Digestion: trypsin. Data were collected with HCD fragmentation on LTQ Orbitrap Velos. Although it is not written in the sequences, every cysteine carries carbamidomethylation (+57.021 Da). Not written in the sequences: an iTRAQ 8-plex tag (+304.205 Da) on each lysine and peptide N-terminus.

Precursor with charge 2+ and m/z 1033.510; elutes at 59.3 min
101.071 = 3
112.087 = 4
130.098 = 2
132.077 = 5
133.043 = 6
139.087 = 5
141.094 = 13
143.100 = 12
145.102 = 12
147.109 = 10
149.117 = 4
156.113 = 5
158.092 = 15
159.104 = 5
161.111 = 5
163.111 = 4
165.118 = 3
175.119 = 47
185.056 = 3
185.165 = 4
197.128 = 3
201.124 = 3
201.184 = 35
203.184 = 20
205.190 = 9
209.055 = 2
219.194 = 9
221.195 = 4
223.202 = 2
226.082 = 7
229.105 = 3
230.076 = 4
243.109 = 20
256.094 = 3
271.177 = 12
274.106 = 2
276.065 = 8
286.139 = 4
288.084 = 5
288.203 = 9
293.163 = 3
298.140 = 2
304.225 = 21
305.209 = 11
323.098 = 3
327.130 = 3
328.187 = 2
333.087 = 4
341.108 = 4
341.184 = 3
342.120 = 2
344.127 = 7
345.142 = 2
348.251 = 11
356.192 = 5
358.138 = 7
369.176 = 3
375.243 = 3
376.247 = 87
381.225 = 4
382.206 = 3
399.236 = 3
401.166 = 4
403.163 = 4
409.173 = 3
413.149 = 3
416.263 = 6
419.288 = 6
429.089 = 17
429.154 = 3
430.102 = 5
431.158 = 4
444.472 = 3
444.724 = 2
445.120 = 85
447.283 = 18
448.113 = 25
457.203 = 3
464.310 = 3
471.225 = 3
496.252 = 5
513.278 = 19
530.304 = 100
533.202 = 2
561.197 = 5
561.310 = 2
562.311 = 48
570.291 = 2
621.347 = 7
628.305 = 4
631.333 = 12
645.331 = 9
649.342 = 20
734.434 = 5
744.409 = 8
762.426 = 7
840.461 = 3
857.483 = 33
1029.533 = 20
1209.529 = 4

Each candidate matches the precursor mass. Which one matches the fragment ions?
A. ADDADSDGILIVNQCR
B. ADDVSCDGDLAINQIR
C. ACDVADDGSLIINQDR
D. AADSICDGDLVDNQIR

(D)

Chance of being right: 99%
Peaks accounted for:
- immonium Q, 101.071
- immonium R-NH3, 112.087
- immonium C(cam), 133.043
- y1-NH3, 158.092
- y1, 175.119
- internal SI, 201.124
- internal DN, 230.076
- internal NQ, 243.109
- internal ADS-H2O, 256.094
- y2-NH3, 271.177
- internal ADS, 274.106
- internal CD, 276.065
- internal GDL, 286.139
- internal DGD, 288.084
- y2, 288.203
- cleaved tag, 305.209
- internal DLV, 328.187
- internal CDG, 333.087
- a1, 348.251
- internal NQI, 356.192
- internal DNQ, 358.138
- b1, 376.247
- y3-NH3, 399.236
- internal DGDL, 401.166
- y3, 416.263
- a2, 419.288
- b2, 447.283
- internal CDGD, 448.113
- internal VDNQ, 457.203
- internal DNQI, 471.225
- y4-NH3, 513.278
- y4, 530.304
- b3, 562.311
- a4, 621.347
- y5-NH3, 628.305
- b4-H2O, 631.333
- y5, 645.331
- b4, 649.342
- a5, 734.434
- y6, 744.409
- b5, 762.426
- y7-NH3, 840.461
- y7, 857.483
- y9, 1029.533
- b9, 1209.529